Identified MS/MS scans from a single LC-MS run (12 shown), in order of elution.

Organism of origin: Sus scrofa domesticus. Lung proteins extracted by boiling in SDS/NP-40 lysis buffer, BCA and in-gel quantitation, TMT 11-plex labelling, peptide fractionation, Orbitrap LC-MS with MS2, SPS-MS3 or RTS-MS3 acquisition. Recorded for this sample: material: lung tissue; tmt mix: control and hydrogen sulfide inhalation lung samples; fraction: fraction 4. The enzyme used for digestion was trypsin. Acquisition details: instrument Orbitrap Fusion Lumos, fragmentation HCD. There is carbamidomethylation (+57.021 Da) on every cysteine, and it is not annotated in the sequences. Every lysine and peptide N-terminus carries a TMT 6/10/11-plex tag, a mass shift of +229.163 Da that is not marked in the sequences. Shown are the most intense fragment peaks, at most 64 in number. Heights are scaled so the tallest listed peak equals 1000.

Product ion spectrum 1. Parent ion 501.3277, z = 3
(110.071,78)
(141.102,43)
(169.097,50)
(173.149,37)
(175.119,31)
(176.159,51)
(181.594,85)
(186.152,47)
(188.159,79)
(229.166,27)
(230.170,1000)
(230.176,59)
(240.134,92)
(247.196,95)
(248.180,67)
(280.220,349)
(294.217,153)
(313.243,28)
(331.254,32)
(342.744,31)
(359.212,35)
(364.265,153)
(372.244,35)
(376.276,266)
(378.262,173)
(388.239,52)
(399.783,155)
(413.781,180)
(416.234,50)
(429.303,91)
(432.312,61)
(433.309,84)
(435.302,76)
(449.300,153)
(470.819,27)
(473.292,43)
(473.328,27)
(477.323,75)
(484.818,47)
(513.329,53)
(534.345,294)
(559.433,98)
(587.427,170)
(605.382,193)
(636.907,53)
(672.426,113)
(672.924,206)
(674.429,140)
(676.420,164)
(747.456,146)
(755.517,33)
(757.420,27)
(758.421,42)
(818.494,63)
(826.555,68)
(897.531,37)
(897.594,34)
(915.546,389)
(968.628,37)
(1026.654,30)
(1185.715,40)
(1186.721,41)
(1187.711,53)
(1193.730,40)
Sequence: KPAAAAGTK
Confidence: 99%
Calculated mass: 1500.9596 Da; Precursor mass error: +1.1 ppm; Order taken from the database: none
Peak assignments:
y1	376.276
y2	477.323
y3	534.345
y4	605.382
y5	676.420
y6	747.456
y7	818.494
y8	915.546
b1	587.427
b1++	294.217
b2++	342.744
b3	755.517
b3++	378.262
b4	826.555
b4++	413.781
b5	897.594
b5++	449.300
b6	968.628
b6++	484.818
b7++	513.329
y8-H2O	897.531
a1	559.433
internal PA-CO	141.102
internal PA	169.097
internal PAA	240.134
whole tag	230.170

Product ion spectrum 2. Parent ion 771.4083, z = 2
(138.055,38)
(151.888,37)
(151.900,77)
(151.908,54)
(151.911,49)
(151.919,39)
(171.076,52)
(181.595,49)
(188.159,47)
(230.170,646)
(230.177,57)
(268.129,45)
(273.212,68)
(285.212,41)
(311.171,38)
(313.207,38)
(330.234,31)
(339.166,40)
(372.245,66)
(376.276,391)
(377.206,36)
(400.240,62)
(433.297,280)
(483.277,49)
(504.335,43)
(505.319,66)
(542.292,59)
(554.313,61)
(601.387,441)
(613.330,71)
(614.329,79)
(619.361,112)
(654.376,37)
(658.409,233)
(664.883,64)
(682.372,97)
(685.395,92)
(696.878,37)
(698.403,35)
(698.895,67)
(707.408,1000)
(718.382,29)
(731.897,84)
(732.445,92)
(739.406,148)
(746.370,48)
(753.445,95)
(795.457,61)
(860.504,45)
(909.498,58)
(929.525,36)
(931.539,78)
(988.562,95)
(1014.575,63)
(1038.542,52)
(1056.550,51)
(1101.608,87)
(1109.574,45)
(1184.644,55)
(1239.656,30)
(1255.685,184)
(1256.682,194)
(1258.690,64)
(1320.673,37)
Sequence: M(+15.99)SM(+15.99)AQLNEK
Confidence: 90%
Calculated mass: 1540.7995 Da; Precursor mass error: +1.7 ppm; Order taken from the database: S2-M3
Peak assignments:
y1	376.276
y2	505.319
y3	619.361
y4	732.445
y5	860.504
y6	931.539
b1	377.206
y7-CH4SO	1014.575
y8-CH4SO	1101.608
b2-CH4SO	400.240
b5-CH4SO	746.370
prec-CH4SO++	739.406
whole tag	230.170

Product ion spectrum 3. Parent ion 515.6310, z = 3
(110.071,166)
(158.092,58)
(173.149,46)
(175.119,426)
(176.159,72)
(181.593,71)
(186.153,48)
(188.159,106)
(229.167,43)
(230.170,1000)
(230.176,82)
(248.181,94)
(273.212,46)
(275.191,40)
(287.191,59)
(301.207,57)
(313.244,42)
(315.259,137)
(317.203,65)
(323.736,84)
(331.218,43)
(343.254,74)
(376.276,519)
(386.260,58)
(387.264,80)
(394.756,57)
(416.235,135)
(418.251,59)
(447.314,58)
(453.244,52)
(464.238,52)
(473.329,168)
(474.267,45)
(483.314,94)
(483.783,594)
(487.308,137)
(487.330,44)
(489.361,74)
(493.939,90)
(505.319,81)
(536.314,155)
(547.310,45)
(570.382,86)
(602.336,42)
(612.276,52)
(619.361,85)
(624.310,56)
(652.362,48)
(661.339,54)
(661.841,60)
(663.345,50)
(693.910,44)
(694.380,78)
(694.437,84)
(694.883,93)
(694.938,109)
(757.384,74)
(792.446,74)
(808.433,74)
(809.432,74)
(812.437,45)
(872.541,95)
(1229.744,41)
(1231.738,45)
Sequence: SKNPGEALDR
Confidence: 90%
Calculated mass: 1543.8724 Da; Precursor mass error: -0.8 ppm; Order taken from the database: K2-N3, P4-E6, A7-D9
Peak assignments:
y1	175.119
y4	474.267
y7	757.384
b1	317.203
b3++	394.756
b6++	536.314
y1-NH3	158.092
whole tag	230.170

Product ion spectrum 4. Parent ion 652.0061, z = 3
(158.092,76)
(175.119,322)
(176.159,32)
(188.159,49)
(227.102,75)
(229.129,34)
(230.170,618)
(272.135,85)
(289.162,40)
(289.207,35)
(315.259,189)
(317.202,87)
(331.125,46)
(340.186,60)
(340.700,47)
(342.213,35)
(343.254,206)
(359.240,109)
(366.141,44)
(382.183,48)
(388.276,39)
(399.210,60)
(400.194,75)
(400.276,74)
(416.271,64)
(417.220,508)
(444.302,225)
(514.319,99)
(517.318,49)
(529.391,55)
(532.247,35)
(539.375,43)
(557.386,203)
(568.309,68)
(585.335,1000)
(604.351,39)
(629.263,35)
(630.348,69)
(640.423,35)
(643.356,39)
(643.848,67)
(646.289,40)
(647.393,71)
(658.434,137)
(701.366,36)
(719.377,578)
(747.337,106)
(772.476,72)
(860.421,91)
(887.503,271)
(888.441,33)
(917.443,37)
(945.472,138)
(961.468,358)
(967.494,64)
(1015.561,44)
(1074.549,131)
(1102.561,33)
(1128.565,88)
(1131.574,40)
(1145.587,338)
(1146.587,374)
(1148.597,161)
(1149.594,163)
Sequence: AVNPSM(+15.99)AAPSSPSLSHR
Confidence: 90%
Calculated mass: 1952.9941 Da; Precursor mass error: +1.2 ppm; Order taken from the database: A1-V2, P4-A8, P9-L14, S15-H16
Peak assignments:
y1	175.119
y3	399.210
y9	967.494
b2	400.276
b3	514.319
y1-NH3	158.092
y3-NH3	382.183
whole tag	230.170
Looks chimeric with: SVTSDPELAR [z=2] - y3 359.240, b2 416.271, b3 517.318, y5 585.335, b4 604.351, b5 719.377, y8 888.441, b7 945.472

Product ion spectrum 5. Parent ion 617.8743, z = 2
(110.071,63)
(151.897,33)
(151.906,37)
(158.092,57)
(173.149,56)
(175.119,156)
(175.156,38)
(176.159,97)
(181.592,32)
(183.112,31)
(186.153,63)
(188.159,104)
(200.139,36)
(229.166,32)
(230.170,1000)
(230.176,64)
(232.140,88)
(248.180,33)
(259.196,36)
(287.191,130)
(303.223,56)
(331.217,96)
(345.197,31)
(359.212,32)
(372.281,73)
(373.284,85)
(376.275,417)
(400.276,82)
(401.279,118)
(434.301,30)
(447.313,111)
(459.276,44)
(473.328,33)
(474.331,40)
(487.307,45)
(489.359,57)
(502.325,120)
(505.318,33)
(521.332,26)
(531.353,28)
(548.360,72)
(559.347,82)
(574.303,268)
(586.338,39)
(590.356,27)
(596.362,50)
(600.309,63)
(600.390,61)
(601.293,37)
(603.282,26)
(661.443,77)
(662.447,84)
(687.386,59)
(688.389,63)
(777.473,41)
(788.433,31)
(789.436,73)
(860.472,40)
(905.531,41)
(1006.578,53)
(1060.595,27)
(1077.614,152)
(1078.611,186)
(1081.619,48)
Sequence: TQDLTAK
Confidence: 98%
Calculated mass: 1233.7334 Da; Precursor mass error: +0.5 ppm; Order taken from the database: none
Peak assignments:
y1	376.275
y2	447.313
y3	548.360
y4	661.443
b1	331.217
b2	459.276
b3	574.303
b4	687.386
b5	788.433
a1	303.223
whole tag	230.170

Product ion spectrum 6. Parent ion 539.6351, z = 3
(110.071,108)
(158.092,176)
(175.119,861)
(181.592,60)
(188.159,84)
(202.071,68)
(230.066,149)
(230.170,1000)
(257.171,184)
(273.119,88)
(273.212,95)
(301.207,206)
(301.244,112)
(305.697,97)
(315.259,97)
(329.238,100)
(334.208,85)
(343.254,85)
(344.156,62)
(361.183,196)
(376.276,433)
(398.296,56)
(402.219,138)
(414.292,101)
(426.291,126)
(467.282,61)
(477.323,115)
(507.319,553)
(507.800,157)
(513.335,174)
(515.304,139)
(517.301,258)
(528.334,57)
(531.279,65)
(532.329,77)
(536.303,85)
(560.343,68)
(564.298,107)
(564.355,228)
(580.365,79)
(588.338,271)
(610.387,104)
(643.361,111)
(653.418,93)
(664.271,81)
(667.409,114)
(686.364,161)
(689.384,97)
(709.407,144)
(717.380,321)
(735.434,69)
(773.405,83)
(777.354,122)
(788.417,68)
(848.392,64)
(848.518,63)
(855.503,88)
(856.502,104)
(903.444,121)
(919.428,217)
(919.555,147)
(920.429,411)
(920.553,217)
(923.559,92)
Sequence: M(+15.99)M(+15.99)ALELGPHK
Confidence: 90%
Calculated mass: 1615.8832 Da; Precursor mass error: +0.2 ppm; Order taken from the database: M1-L6
Peak assignments:
y1	376.276
y2	513.335
y2++	257.171
y3	610.387
y3++	305.697
y4	667.409
y4++	334.208
b3-CH4SO	531.279
b5-CH4SO	773.405
immonium H	110.071
whole tag	230.170

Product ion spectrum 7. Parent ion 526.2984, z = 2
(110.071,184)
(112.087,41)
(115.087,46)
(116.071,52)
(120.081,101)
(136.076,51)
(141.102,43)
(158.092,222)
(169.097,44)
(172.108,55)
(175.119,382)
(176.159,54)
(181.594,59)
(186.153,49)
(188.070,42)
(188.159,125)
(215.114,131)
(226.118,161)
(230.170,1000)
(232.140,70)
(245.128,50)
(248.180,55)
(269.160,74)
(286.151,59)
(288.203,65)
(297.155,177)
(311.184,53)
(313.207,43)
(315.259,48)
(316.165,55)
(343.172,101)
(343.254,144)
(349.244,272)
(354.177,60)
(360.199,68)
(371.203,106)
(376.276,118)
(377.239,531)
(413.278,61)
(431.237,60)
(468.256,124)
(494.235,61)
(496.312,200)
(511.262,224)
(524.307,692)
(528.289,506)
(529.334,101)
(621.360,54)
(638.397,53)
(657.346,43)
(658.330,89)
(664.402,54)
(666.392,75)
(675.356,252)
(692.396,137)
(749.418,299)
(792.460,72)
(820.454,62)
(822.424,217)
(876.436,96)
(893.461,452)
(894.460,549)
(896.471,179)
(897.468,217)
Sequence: FFPAGAGR
Confidence: 99%
Calculated mass: 1050.5814 Da; Precursor mass error: +0.8 ppm; Order taken from the database: none
Peak assignments:
y1	175.119
y2	232.140
y4	360.199
y5	431.237
y6	528.289
y7	675.356
b1	377.239
b2	524.307
b3	621.360
b4	692.396
b5	749.418
b6	820.454
y1-NH3	158.092
y2-NH3	215.114
y3-NH3	286.151
y4-NH3	343.172
y6-NH3	511.262
y7-NH3	658.330
a1	349.244
a2	496.312
a4	664.402
a6	792.460
internal PA-CO	141.102
internal PA	169.097
internal PAG	226.118
internal FP	245.128
internal PAGA	297.155
internal FPA	316.165
internal PAGAG	354.177
immonium R-NH3	112.087
immonium F	120.081
whole tag	230.170

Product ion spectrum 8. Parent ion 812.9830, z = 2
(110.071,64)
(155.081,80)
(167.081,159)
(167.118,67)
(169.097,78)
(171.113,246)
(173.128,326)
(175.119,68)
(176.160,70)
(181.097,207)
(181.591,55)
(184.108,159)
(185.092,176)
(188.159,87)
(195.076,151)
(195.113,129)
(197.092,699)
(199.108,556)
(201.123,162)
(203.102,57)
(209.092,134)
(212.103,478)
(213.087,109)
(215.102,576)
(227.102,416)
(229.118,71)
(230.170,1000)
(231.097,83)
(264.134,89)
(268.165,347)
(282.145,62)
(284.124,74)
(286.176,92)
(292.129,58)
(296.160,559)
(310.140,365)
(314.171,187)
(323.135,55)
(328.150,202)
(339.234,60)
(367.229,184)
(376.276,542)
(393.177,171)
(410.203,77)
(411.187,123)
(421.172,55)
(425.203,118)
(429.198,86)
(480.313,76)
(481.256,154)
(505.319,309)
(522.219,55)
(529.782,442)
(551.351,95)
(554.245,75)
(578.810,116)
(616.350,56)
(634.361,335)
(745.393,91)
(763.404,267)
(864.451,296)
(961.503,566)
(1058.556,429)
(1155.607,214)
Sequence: HIAWLAEQAK
Confidence: 90%
Calculated mass: 1623.9503 Da; Precursor mass error: +0.7 ppm; Order taken from the database: W4-A9
Peak assignments:
y1	376.276
b1	367.229
b2	480.313
b3	551.351
b9-H2O++	616.350
a1	339.234
immonium H	110.071
whole tag	230.170

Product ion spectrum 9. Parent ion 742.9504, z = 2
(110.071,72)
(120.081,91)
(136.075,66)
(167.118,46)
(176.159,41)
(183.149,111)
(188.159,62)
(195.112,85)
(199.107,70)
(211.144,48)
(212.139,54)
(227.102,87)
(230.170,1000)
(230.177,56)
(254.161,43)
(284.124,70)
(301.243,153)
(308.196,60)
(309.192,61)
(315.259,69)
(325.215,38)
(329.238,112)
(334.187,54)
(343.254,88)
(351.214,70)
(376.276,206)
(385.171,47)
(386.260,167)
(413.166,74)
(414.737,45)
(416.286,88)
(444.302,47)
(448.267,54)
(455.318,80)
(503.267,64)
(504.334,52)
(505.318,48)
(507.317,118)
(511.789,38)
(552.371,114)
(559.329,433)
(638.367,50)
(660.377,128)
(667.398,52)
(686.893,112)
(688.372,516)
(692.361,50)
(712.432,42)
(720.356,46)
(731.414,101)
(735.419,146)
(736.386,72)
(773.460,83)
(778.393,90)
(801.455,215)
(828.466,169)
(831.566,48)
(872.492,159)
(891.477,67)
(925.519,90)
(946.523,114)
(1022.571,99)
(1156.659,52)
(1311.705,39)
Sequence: VPLPINDMK
Confidence: 90%
Calculated mass: 1483.8838 Da; Precursor mass error: +1.6 ppm; Order taken from the database: P2-L3, P4-I5, N6-D7
Peak assignments:
y1	376.276
y2	507.317
y4	736.386
y6	946.523
y8	1156.659
b1	329.238
a1	301.243
whole tag	230.170
Looks chimeric with: LTDELAPPKPPLPEGEVPPPRPPPPEEK [z=5] - b2 444.302, y2 505.318, b3 559.329, b4 688.372, y4 731.414, b5 801.455, y5 828.466, b6 872.492, y6 925.519, y7 1022.571

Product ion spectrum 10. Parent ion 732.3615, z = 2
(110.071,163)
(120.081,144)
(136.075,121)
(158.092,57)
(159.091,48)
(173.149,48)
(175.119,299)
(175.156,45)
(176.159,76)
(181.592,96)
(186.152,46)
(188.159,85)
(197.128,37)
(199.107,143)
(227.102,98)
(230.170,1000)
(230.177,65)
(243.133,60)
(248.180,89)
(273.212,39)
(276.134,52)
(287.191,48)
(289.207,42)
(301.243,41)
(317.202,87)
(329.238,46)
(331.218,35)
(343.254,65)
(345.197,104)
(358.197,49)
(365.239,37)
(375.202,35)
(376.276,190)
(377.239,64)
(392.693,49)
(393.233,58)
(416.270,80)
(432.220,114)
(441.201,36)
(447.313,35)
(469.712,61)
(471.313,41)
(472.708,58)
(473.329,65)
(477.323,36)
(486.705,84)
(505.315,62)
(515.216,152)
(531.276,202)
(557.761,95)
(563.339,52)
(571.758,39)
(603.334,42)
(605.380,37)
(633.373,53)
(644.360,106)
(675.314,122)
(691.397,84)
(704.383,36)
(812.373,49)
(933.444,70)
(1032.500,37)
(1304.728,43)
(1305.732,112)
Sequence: WDLICDQER
Confidence: 95%
Calculated mass: 1462.7078 Da; Precursor mass error: +0.5 ppm; Protein match: Formin-like 3 (FMNL3, A0A0B8S083); Order taken from the database: W1-D2, I4-D6, Q7-E8
Peak assignments:
y1	175.119
y3	432.220
y7	933.444
b2	531.276
b3	644.360
b6	1032.500
y1-NH3	158.092
immonium W	159.091
whole tag	230.170

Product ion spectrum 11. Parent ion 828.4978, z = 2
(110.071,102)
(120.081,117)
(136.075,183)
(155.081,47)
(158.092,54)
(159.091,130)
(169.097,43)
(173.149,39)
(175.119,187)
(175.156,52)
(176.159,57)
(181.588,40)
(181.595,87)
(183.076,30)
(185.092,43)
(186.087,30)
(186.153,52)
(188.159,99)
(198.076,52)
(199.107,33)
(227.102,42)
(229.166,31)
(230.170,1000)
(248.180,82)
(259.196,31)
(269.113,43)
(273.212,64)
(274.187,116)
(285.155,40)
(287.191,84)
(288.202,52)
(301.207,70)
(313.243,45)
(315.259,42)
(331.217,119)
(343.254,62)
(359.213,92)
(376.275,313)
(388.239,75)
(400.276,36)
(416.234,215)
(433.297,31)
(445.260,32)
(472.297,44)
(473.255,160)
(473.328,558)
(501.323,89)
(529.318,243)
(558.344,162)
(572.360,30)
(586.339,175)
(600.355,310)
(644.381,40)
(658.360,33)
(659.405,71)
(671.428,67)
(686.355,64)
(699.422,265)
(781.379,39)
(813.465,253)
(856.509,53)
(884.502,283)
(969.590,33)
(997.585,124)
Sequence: GEIAVNALWPK
Confidence: 99%
Calculated mass: 1654.9812 Da; Precursor mass error: -0.1 ppm; Order taken from the database: none
Peak assignments:
y1	376.275
y2	473.328
y3	659.405
b1	287.191
b2	416.234
b3	529.318
b4	600.355
b5	699.422
b6	813.465
b7	884.502
b8	997.585
a1	259.196
a2	388.239
a3	501.323
a4	572.360
a5	671.428
a7	856.509
a8	969.590
internal NA-CO	158.092
internal NA	186.087
internal AVN	285.155
immonium W	159.091
whole tag	230.170

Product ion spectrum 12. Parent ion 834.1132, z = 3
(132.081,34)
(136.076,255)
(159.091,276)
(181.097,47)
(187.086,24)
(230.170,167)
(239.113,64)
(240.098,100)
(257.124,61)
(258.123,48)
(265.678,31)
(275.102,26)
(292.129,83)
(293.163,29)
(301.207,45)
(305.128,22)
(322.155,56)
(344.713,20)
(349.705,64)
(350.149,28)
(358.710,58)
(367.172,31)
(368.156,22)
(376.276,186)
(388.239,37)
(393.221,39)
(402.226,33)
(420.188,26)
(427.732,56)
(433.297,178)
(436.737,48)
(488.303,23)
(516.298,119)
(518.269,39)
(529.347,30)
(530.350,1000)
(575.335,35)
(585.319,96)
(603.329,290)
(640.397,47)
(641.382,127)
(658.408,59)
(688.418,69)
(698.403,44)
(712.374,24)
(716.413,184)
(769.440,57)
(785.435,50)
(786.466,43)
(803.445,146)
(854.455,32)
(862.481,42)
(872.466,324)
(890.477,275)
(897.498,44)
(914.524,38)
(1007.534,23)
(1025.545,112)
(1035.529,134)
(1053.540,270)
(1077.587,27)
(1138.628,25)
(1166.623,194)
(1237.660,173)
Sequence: ASQSISSYLAWYQQQPGK
Confidence: 99%
Calculated mass: 2499.3164 Da; Precursor mass error: +0.6 ppm; Order taken from the database: none
Peak assignments:
y1	376.276
y2	433.297
y3	530.350
y3++	265.678
y4	658.408
y5	786.466
y6	914.524
y7	1077.587
b1	301.207
b2	388.239
b3	516.298
b4	603.329
b5	716.413
b6	803.445
b7	890.477
b8	1053.540
b9	1166.623
b10	1237.660
y4-H2O	640.397
y4-NH3	641.382
y5-NH3	769.440
y6-NH3	897.498
b4-H2O	585.319
b5-H2O	698.403
b6-H2O	785.435
b7-H2O	872.466
b8-H2O	1035.529
a3	488.303
a4	575.335
a5	688.418
a7	862.481
a8	1025.545
a9	1138.628
internal QQ	257.124
internal AW	258.123
internal YQ	292.129
internal WY-CO	322.155
internal WY	350.149
internal YQQ	420.188
immonium Y	136.076
immonium W	159.091
whole tag	230.170